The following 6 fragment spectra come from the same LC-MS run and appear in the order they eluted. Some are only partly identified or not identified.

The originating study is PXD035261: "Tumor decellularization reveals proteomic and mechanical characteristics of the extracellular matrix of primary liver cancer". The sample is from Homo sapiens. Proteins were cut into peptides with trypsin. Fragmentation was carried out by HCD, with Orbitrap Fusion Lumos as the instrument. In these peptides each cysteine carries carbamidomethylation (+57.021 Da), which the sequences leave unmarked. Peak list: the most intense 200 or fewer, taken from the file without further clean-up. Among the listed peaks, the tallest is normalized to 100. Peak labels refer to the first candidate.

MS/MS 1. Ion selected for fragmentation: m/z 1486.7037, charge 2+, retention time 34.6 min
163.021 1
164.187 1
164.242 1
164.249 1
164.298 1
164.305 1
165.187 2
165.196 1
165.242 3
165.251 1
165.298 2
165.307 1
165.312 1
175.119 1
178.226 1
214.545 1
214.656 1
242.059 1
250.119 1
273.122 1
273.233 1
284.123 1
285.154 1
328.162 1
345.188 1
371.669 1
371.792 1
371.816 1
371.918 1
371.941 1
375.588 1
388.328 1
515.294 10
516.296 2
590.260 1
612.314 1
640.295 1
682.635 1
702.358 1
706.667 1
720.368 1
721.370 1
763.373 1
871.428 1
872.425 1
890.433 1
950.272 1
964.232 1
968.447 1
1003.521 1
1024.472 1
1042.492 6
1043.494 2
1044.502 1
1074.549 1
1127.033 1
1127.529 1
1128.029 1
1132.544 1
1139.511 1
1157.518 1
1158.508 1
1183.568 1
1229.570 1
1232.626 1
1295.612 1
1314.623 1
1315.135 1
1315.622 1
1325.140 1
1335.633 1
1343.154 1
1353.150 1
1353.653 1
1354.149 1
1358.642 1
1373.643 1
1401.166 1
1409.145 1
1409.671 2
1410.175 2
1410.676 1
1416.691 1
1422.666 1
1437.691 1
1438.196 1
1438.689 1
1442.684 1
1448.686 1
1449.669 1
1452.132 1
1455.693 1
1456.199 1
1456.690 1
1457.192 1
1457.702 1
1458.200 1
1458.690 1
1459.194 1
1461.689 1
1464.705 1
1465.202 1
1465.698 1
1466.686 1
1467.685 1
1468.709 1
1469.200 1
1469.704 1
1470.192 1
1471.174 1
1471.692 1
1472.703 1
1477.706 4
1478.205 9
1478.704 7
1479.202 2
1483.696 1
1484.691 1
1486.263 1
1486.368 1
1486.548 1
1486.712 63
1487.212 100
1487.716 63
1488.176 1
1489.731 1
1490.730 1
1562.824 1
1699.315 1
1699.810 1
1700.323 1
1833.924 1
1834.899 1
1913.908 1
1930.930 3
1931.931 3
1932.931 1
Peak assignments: y1 +R (175.119) | y3 +P(+15.99)G (345.188) | y5 +GL (515.294) | y9 (871.428) | y11 +GN (1042.492) | y12 +D (1157.518) | y15 +P(+15.99)GR (1483.696) | y24^2 (1127.033) | y25^2 +L (1183.568) | y29^2 (1353.150) | y30^2 +P(+15.99) (1409.671) | b8 (720.368) | b10 +P(+15.99)G (890.433) | b11 +L (1003.521) | b12 +A (1074.549) | b14 +GT (1232.626) | b17 +AGE (1489.731) | b21 (1930.930) | b27^2 (1229.570) | b29^2 +GL (1314.623) | y3-NH3 (328.162) | y6-H2O (612.314) | y10-NH3 (968.447) | y11-H2O (1024.472) | y12-H2O (1139.511) | y13-H2O (1295.612) | y30-NH3^2 (1401.166) | y31-NH3^2 (1449.669) | b3-H2O (250.119) | b7-NH3 (590.260) | b8-H2O (702.358) | b17-NH3 (1472.703) | b21-NH3 (1913.908) | precursor-H2O^2 (1477.706) | precursor-NH3^2 (1478.205) | precursor^2 (1486.712) | y5+i (516.296) | b8+i (721.370) | y9+i (872.425) | y11+i (1043.494) | y11+2i (1044.502) | y24^2+i (1127.529) | y24^2+2i (1128.029) | b29^2+i (1315.135) | y29^2+i (1353.653) | y29^2+2i (1354.149) | y30^2+i (1410.175) | y30^2+2i (1410.676) | precursor-NH3^2+i (1478.704) | precursor-NH3^2+2i (1479.202) | y15+i (1484.691) | precursor^2+i (1487.212) | precursor^2+2i (1487.716) | b17+i (1490.730) | b21+i (1931.931) | b21+2i (1932.931)
Proposed sequence: GPP(+15.99)GPQGLP(+15.99)GLAGTAGEP(+15.99)GRDGNPGSDGLP(+15.99)GR 40%

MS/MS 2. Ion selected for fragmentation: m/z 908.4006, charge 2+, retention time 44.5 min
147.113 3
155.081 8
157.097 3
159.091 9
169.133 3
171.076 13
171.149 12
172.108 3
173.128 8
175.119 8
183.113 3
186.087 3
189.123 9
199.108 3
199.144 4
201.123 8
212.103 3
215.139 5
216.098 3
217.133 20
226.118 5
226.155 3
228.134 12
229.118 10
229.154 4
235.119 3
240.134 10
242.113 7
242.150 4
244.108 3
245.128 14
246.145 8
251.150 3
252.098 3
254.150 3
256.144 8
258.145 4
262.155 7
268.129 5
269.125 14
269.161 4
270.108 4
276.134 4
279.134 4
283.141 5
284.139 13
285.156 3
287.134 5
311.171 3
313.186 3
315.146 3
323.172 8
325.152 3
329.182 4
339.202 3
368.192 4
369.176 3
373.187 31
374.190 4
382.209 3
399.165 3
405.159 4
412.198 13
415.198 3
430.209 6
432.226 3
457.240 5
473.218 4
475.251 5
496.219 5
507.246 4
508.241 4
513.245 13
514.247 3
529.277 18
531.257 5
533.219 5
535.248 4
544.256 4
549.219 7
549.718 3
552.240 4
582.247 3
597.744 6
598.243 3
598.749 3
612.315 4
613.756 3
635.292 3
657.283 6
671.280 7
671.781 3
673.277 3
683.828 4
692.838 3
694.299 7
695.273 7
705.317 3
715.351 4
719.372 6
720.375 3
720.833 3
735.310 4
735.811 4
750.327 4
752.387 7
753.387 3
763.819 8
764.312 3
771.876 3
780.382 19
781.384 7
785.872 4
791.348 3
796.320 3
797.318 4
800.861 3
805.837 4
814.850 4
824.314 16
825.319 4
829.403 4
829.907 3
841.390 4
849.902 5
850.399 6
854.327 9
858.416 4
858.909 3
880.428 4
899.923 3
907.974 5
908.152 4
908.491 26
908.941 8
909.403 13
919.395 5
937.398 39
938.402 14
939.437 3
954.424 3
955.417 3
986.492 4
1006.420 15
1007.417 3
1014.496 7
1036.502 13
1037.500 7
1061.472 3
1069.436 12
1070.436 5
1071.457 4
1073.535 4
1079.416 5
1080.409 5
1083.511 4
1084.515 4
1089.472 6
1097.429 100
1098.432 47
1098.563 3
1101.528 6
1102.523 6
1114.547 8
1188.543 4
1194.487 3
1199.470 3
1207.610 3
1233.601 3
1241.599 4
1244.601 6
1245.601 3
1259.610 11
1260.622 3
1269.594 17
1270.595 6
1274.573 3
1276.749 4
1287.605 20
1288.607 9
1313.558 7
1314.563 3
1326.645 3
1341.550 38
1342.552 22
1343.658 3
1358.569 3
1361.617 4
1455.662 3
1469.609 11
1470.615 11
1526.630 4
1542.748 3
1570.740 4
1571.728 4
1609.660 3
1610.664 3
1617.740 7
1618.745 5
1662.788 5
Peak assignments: y2 +VA (189.123) | y5 +QGT (475.251) | y7 +PF (719.372) | b2 +GW (244.108) | b6 (695.273) | b7 +E (824.314) | b8 +I (937.398) | b9 +C (1097.429) | b9^2 (549.219) | b10 +P (1194.487) | b10^2 (597.744) | b11 +F (1341.550) | b11^2 (671.280) | b12 +Q (1469.609) | b12^2 (735.310) | b13 +G (1526.630) | b13^2 (763.819) | y4-H2O (329.182) | y5-H2O (457.240) | b8-H2O (919.395) | b9-H2O (1079.416) | b14-H2O (1609.660) | a7 (796.320) | a8 (909.403) | a9 (1069.436) | a11 (1313.558) | internal-GTV-H2O (240.134) | internal-GTV (258.145) | internal-QGT-H2O (269.125) | internal-QGT (287.134) | internal-PFQ (373.187) | internal-CPF (405.159) | internal-PFQG (430.209) | internal-PFQGT (531.257) | internal-CPFQ (533.219) | imm W (159.091) | internal-PFQ+i (374.190) | b9^2+i (549.718) | b10^2+i (598.243) | b10^2+2i (598.749) | b11^2+i (671.781) | y7+i (720.375) | b12^2+i (735.811) | b7+i (825.319) | b8+i (938.402) | a9+i (1070.436) | b9+i (1098.432) | a11+i (1314.563) | b11+i (1342.552) | b12+i (1470.615) | b14-H2O+i (1610.664)
Proposed sequence: GWGPHCEICPFQGTVA 99%
Elemental formula: C80H114N22O23S2; Share of listed intensity explained: 40%; Bond coverage: 10 of 15

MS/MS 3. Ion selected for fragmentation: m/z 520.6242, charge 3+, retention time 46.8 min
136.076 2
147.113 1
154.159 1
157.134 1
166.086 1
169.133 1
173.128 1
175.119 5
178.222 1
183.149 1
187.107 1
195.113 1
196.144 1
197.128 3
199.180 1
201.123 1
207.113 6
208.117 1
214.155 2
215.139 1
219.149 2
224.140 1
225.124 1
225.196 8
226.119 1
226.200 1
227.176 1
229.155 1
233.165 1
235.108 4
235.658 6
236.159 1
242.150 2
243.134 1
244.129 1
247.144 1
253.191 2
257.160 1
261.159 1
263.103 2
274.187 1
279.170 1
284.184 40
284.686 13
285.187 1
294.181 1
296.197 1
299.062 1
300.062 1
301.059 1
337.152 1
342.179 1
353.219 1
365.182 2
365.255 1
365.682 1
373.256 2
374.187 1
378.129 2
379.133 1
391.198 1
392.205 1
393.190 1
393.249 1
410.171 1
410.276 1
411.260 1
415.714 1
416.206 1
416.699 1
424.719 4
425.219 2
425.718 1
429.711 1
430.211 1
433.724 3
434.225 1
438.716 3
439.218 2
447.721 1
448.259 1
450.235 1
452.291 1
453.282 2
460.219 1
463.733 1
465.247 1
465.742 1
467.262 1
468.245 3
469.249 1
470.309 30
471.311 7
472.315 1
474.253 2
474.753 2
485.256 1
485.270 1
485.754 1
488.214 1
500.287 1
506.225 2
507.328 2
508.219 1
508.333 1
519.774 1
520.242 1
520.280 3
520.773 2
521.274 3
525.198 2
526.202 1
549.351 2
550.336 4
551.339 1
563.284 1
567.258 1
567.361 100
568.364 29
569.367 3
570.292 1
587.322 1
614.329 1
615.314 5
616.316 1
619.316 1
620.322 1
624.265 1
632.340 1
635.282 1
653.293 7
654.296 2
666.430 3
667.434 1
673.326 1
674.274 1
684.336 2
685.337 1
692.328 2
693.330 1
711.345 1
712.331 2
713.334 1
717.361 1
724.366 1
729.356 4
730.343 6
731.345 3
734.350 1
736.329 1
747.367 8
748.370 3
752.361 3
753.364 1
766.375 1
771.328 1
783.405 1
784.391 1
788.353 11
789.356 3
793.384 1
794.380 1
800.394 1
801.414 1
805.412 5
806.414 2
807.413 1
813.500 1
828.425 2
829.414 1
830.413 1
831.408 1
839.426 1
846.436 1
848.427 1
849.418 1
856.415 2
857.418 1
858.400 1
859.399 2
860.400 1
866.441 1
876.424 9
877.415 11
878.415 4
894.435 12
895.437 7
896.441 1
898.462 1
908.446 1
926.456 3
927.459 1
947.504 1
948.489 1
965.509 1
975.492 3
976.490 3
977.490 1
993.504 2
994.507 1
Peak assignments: y1 +R (175.119) | y2 +V (274.187) | y3 +V (373.256) | y4 +P (470.309) | y4^2 (235.658) | y5 +P (567.361) | y5^2 (284.184) | y6 +V (666.430) | y7 +F (813.500) | b2 +QL (242.150) | b4 +KD (485.270) | b5 +F (632.340) | b6 +D (747.367) | b6^2 (374.187) | b7 +F (894.435) | b7^2 (447.721) | b8 +V (993.504) | y2-NH3 (257.160) | y4-NH3 (453.282) | y5-NH3 (550.336) | b2-H2O (224.140) | b2-NH3 (225.124) | b3-NH3 (353.219) | b4-H2O (467.262) | b4-NH3 (468.245) | b5-H2O (614.329) | b5-NH3 (615.314) | b6-H2O (729.356) | b6-NH3 (730.343) | b6-H2O^2 (365.182) | b7-H2O (876.424) | b7-NH3 (877.415) | b7-H2O^2 (438.716) | b8-H2O (975.492) | a2 (214.155) | a7 (866.441) | a8 (965.509) | internal-VP-CO (169.133) | internal-PP (195.113) | internal-VP (197.128) | internal-FV-CO (219.149) | internal-DF-CO (235.108) | internal-KD (244.129) | internal-FV (247.144) | internal-DF (263.103) | internal-VPP (294.181) | internal-PVV (296.197) | internal-DFD (378.129) | internal-KDF (391.198) | internal-VPPV (393.249) | internal-FDF (410.171) | internal-KDFD (506.225) | internal-DFDF (525.198) | y4^2+i (236.159) | y5^2+i (284.686) | y5^2+2i (285.187) | b6-H2O^2+i (365.682) | internal-DFD+i (379.133) | b7-H2O^2+i (439.218) | b4-NH3+i (469.249) | y4+i (471.311) | y4+2i (472.315) | internal-DFDF+i (526.202) | y5-NH3+i (551.339) | y5+i (568.364) | y5+2i (569.367) | b5-NH3+i (616.316) | y6+i (667.434) | b6-NH3+i (731.345) | b6+i (748.370) | b7-NH3+i (878.415) | b7+i (895.437) | b7+2i (896.441) | b8-H2O+i (976.490) | b8-H2O+2i (977.490) | b8+i (994.507)
Proposed sequence: QLKDFDFVPPVVR 99%
Elemental formula: C74H114N18O19; Share of listed intensity explained: 70%; Bond coverage: 10 of 12

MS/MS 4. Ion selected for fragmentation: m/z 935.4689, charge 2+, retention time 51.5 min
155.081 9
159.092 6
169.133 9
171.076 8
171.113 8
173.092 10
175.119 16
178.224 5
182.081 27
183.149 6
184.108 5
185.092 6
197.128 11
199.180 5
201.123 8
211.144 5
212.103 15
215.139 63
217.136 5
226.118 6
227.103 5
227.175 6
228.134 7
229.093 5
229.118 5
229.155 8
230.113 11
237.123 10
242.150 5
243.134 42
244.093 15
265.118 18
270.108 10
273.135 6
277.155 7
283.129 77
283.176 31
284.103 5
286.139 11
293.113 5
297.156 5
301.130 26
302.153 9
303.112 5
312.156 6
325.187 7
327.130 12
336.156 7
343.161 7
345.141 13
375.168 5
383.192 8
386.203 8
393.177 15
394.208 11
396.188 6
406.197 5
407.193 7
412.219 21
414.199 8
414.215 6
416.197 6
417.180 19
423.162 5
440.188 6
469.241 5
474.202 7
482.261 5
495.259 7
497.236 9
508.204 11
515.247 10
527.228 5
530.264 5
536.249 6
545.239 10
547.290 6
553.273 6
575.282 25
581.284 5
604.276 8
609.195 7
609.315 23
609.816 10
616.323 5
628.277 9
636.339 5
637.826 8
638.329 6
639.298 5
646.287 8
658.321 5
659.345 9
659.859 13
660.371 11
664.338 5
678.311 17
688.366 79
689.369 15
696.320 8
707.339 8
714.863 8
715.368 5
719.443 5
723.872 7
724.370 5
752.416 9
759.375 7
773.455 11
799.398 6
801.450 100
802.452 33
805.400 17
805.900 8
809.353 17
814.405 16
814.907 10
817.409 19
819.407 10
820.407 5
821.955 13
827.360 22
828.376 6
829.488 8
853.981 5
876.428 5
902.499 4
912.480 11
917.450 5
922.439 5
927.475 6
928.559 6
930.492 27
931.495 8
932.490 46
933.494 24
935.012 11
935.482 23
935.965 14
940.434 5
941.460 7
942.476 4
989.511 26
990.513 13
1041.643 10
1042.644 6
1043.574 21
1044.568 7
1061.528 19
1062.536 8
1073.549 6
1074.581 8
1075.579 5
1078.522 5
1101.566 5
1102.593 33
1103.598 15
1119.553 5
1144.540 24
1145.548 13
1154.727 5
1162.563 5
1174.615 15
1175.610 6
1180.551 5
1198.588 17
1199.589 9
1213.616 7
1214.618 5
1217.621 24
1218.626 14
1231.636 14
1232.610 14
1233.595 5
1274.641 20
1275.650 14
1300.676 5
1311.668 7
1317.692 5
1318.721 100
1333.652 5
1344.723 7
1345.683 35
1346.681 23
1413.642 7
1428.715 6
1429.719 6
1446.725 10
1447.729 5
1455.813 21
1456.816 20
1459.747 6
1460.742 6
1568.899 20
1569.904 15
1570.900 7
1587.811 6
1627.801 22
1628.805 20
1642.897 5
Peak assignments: y1 +Y (182.081) | y2 +T (283.129) | y6 (639.298) | y7 +G (696.320) | y8 +M (827.360) | y15 (1627.801) | y15^2 (814.405) | b2 +LE (243.134) | b7 (817.409) | b8 +L (930.492) | b9 +I (1043.574) | b10 +M (1174.615) | b11 +G (1231.636) | b11^2 (616.323) | b12 +L (1344.723) | b13 +D (1459.747) | b15 +GA (1587.811) | y2-H2O (265.118) | y3-H2O (336.156) | y4-H2O (393.177) | y5-H2O (508.204) | y7-H2O (678.311) | y8-H2O (809.353) | y9-H2O (922.439) | y11-H2O (1198.588) | y15-H2O^2 (805.400) | b6-H2O (636.339) | b7-H2O (799.398) | b8-H2O (912.480) | a2 (215.139) | a8 (902.499) | internal-GAT-H2O (212.103) | internal-GAT (230.113) | internal-DGA (244.093) | internal-PGK (283.176) | internal-GLD (286.139) | internal-IMG (302.153) | internal-GLDG (343.161) | internal-DGAT (345.141) | internal-EYL (406.197) | internal-EPGK (412.219) | internal-MGLD (417.180) | internal-PGKEY (575.282) | internal-PGKEYL (688.366) | internal-PGKEYL+i (689.369) | y15-H2O^2+i (805.900) | y15^2+i (814.907) | b8+i (931.495) | b10+i (1175.610) | y11-H2O+i (1199.589) | b13+i (1460.742) | y15+i (1628.805)
Proposed sequence: LEPGKEYLIMGLDGATY 99%
Elemental formula: C85H132N18O27S; Share of listed intensity explained: 36%; Bond coverage: 10 of 16

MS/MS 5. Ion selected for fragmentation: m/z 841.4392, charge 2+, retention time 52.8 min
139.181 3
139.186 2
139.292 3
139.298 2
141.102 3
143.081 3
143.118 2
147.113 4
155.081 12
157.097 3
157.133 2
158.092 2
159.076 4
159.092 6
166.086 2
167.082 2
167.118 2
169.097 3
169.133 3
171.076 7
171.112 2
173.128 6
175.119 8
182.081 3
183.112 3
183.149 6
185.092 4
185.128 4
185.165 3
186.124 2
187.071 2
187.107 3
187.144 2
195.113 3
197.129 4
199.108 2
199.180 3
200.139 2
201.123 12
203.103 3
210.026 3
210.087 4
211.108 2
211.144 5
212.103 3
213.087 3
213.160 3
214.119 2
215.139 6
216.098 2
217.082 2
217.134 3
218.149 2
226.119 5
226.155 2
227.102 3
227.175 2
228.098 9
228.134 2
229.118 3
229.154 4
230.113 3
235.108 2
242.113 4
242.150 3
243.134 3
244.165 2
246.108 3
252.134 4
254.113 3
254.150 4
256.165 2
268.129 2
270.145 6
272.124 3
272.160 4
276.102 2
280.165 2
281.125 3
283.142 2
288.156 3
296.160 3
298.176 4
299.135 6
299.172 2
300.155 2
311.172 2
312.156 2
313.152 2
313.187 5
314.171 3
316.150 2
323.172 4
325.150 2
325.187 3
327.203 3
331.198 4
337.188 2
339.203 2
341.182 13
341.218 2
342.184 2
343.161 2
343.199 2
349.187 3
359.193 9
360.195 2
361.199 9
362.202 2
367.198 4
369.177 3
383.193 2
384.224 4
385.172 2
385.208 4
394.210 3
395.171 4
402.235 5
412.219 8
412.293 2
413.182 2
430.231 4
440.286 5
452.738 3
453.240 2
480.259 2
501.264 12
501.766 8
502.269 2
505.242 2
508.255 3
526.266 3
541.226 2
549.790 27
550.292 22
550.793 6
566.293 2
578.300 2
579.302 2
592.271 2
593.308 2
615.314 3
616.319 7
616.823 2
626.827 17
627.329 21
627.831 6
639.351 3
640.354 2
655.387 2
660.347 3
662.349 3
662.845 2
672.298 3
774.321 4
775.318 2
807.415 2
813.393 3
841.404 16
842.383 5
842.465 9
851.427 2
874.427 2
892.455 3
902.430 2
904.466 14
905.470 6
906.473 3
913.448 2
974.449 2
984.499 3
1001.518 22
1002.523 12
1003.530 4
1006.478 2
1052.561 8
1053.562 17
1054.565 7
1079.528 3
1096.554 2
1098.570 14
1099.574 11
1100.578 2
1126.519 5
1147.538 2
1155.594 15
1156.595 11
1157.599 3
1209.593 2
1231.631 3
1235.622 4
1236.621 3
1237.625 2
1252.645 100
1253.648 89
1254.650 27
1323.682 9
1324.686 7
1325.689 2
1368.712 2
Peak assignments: y1 +R (175.119) | y2 +W (361.199) | y5 +GLE (660.347) | y6 +F (807.415) | y7 +P (904.466) | y8 +P (1001.518) | y8^2 (501.264) | y9 +P (1098.570) | y9^2 (549.790) | y10 +G (1155.594) | y10^2 (578.300) | y11 +P (1252.645) | y11^2 (626.827) | y12 +A (1323.682) | y12^2 (662.349) | b2 +AS (159.076) | b3 +S (246.108) | b4 +L (359.193) | b5 +A (430.231) | y1-NH3 (158.092) | y8-NH3 (984.499) | y11-NH3 (1235.622) | b3-H2O (228.098) | b4-H2O (341.182) | b5-H2O (412.219) | b7-H2O (566.293) | a4 (331.198) | a5 (402.235) | internal-AP-CO (141.102) | internal-GL-CO (143.118) | internal-PG (155.081) | internal-LA-CO (157.133) | internal-PP-CO (167.118) | internal-AP (169.097) | internal-GL (171.112) | internal-SL-CO (173.128) | internal-SL-H2O (183.112) | internal-LA (185.128) | internal-PP (195.113) | internal-SL (201.123) | internal-LE-CO (215.139) | internal-APG (226.119) | internal-LE (243.134) | internal-PGP (252.134) | internal-SLA-H2O (254.150) | internal-SSL-H2O (270.145) | internal-SLA (272.160) | internal-SSL (288.156) | internal-GLE (300.155) | internal-APGP (323.172) | internal-LAPG (339.203) | internal-PPF (342.184) | internal-PGPP (349.187) | internal-PGPPPF (593.308) | imm W (159.092) | b4+i (360.195) | y2+i (362.202) | y8^2+i (501.766) | y8^2+2i (502.269) | y9^2+i (550.292) | y9^2+2i (550.793) | y11^2+i (627.329) | y11^2+2i (627.831) | y12^2+i (662.845) | y7+i (905.470) | y7+2i (906.473) | y8+i (1002.523) | y8+2i (1003.530) | y9+i (1099.574) | y9+2i (1100.578) | y10+i (1156.595) | y10+2i (1157.599) | y11-NH3+i (1236.621) | y11-NH3+2i (1237.625) | y11+i (1253.648) | y11+2i (1254.650) | y12+i (1324.686) | y12+2i (1325.689)
Proposed sequence: ASSLAPGPPPFGLEWR 99%
Elemental formula: C79H116N20O21; Share of listed intensity explained: 64%; Bond coverage: 12 of 15

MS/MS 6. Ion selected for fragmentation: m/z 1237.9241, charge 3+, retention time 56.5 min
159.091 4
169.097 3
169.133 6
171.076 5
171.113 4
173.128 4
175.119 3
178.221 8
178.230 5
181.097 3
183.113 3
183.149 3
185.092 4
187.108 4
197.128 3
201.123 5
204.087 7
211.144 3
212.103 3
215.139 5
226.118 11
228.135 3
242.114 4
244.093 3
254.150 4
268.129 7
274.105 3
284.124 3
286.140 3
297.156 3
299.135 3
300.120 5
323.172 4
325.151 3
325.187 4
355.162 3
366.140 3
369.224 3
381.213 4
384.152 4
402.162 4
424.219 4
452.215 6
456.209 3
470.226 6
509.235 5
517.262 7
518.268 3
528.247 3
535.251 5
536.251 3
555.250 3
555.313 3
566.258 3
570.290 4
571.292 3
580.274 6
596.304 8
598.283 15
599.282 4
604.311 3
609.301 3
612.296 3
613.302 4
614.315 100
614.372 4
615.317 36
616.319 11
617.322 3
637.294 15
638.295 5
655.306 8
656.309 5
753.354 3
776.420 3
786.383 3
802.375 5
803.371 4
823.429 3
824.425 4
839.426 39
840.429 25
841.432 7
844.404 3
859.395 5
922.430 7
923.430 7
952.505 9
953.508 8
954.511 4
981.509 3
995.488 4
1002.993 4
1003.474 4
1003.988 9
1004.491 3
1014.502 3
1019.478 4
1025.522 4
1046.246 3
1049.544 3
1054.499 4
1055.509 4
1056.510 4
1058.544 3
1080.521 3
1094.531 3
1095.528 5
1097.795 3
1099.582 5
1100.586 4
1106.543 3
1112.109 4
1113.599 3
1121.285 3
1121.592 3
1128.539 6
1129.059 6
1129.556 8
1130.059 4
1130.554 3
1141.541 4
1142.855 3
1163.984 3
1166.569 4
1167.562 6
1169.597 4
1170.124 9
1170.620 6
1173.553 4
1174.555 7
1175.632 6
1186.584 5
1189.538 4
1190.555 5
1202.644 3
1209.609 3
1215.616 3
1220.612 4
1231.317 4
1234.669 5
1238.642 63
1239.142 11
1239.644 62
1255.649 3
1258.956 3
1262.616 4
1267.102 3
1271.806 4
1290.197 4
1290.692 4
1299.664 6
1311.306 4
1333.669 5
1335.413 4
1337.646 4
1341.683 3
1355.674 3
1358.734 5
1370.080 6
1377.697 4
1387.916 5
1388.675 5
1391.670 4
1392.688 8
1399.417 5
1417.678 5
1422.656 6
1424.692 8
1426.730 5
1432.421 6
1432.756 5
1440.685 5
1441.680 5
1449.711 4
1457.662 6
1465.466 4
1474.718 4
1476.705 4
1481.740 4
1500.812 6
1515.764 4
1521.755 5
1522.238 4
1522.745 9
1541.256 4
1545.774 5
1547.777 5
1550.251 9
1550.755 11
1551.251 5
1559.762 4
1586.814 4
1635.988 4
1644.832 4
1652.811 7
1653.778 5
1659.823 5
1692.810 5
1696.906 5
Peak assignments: y4 (517.262) | y5 +P (614.315) | y7 +PQ (839.426) | y8 +L (952.505) | y9 +F (1099.582) | y11 +FS (1333.669) | y14 +GFD (1652.811) | y18^2 (1002.993) | b3 +TGD (274.105) | b5 +AG (402.162) | b7 +PV (598.283) | b8 +G (655.306) | b11 +P(+15.99)PG (922.430) | b12 +P (1019.478) | b14 +PG (1173.553) | b17 +PP(+15.99)G (1440.685) | y5-H2O (596.304) | b5-H2O (384.152) | b7-H2O (580.274) | b8-H2O (637.294) | b17-H2O (1422.656) | a7 (570.290) | internal-AGP (226.118) | internal-GDA (244.093) | internal-GPV (254.150) | internal-GP(+15.99)P (268.129) | internal-PQP (323.172) | internal-GP(+15.99)PG (325.151) | internal-AGPV (325.187) | internal-P(+15.99)GPPS (452.215) | internal-PP(+15.99)GPP(+15.99)G (535.251) | y4+i (518.268) | internal-PP(+15.99)GPP(+15.99)G+i (536.251) | b7+i (599.282) | y5+i (615.317) | y5+2i (616.319) | y5+3i (617.322) | b8-H2O+i (638.295) | b8+i (656.309) | y7+i (840.429) | y7+2i (841.432) | b11+i (923.430) | y8+i (953.508) | y8+2i (954.511) | y9+i (1100.586) | b17+i (1441.680)
Proposed sequence: TGDAGPVGP(+15.99)PGPPGPP(+15.99)GPP(+15.99)GPPSAGFDFSFLPQPP(+15.99)QEK 30%